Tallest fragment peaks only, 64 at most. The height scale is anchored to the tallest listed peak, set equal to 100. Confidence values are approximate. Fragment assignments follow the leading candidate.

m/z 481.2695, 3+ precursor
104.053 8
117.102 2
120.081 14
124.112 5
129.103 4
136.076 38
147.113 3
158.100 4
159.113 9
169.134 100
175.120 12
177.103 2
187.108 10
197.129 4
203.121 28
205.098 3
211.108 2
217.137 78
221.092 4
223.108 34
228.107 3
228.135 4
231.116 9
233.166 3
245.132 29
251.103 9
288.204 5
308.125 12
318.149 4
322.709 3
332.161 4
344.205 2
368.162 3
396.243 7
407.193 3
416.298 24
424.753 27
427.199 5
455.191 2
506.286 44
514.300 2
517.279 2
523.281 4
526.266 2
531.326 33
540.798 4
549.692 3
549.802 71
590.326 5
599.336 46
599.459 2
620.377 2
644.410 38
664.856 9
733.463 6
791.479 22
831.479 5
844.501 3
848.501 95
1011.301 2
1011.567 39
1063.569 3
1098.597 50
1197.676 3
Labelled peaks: 175.120 y1 +R | 288.204 y2 +I | 416.298 y3 +K | 531.326 y4 +D | 644.410 y5 +I | 322.709 y5²⁺ | 791.479 y6 +F | 396.243 y6²⁺ | 848.501 y7 +G | 424.753 y7²⁺ | 1011.567 y8 +Y | 506.286 y8²⁺ | 1098.597 y9 +S | 549.802 y9²⁺ | 599.336 y10²⁺ +V | 664.856 y11²⁺ +M | 245.132 b2 +LM | 344.205 b3 +V | 514.300 y4-NH3 | 831.479 y7-NH3 | 540.798 y9-H2O²⁺ | 590.326 y10-H2O²⁺ | 217.137 a2 | 159.113 internal VS-CO | 177.103 internal GF-CO | 187.108 internal VS | 203.121 internal MV-CO | 205.098 internal GF | 221.092 internal YG | 223.108 internal SY-CO | 231.116 internal MV | 251.103 internal SY | 308.125 internal SYG | 318.149 internal MVS | 368.162 internal YGF | 407.193 internal VSYG | 455.191 internal SYGF | 104.053 immonium M | 120.081 immonium F | 136.076 immonium Y
Proposed peptides: {"LMVSYGFIDKIR": "99%"}
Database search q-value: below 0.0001
From protein: Pyridoxal 5'-phosphate synthase subunit PdxT (pdxT, P0C036)
Location: 55-66
Organism: Methanococcus maripaludis

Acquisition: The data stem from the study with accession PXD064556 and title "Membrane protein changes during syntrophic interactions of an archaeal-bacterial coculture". The study's record names Nitratidesulfovibrio vulgaris str. Hildenborough and Methanococcus maripaludis S2. The sample: treatment: monoculture; material: whole cells; medium: CCMA medium, anaerobic, 37 °C; time: stationary phase. The digest was prepared with trypsin. These are HCD spectra acquired on Orbitrap Exploris 480.